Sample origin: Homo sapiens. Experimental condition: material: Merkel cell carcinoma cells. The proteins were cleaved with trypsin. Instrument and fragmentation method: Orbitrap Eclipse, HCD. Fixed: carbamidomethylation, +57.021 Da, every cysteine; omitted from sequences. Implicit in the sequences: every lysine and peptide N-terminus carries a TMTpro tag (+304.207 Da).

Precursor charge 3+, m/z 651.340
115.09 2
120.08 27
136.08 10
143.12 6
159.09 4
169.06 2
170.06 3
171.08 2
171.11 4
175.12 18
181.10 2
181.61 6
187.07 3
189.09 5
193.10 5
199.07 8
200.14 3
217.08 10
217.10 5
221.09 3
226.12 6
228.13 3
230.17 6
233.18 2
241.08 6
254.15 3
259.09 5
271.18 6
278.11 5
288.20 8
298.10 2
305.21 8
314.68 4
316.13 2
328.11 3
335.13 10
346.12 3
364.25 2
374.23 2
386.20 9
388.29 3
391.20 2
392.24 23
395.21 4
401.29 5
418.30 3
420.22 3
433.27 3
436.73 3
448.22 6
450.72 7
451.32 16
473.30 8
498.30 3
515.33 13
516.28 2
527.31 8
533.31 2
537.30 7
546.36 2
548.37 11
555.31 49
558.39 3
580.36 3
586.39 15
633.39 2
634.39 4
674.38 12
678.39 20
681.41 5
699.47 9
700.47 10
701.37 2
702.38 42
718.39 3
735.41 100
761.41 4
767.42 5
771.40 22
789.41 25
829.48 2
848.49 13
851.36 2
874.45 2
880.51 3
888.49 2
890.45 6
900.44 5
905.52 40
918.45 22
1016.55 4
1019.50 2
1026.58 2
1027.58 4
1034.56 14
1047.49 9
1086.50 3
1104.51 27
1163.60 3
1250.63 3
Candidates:
#1 SYFSEEGIGYNIIR | 0.99
PTMs: only the fixed ones
Monoisotopic mass: 1951.0012 Da
Protein match: Lysosomal acid glucosylceramidase (GBA1, P04062)
Position in protein: 146-159
Organism: Homo sapiens
Measured neutral mass: 1950.998 Da
Residues whose order the peaks leave open: none
Ion assignments:
* 120.08 = Imm-F
* 136.08 = Imm-Y
* 143.12 = GI-CO internal
* 169.06 = EG-H2O internal
* 171.11 = GI internal
* 175.12 = y1
* 187.07 = EG internal
* 189.09 = SE-CO internal
* 193.10 = GY-CO internal
* 199.07 = SE-H2O internal
* 200.14 = NI-CO internal
* 217.08 = SE internal
* 221.09 = GY internal
* 228.13 = NI internal
* 241.08 = EE-H2O internal
* 259.09 = EE internal
* 271.18 = y2-NH3
* 278.11 = YN internal
* 288.20 = y2
* 305.21 = whole tag
* 328.11 = SEE-H2O internal
* 335.13 = GYN internal
* 346.12 = SEE internal
* 364.25 = a1
* 391.20 = YNI internal
* 392.24 = b1
* 401.29 = y3
* 448.22 = IGYN internal
* 498.30 = y4-NH3
* 515.33 = y4
* 527.31 = a2
* 537.30 = b2-H2O
* 555.31 = b2
* 674.38 = a3
* 678.39 = y5
* 702.38 = b3
* 718.39 = y6-NH3
* 735.41 = y6
* 761.41 = a4
* 771.40 = b4-H2O
* 789.41 = b4
* 848.49 = y7
* 888.49 = y8-NH3
* 890.45 = a5
* 900.44 = b5-H2O
* 905.52 = y8
* 918.45 = b5
* 1016.55 = y9-H2O
* 1019.50 = a6
* 1034.56 = y9
* 1047.49 = b6
* 1086.50 = b7-H2O
* 1104.51 = b7
* 1163.60 = y10
* 1250.63 = y11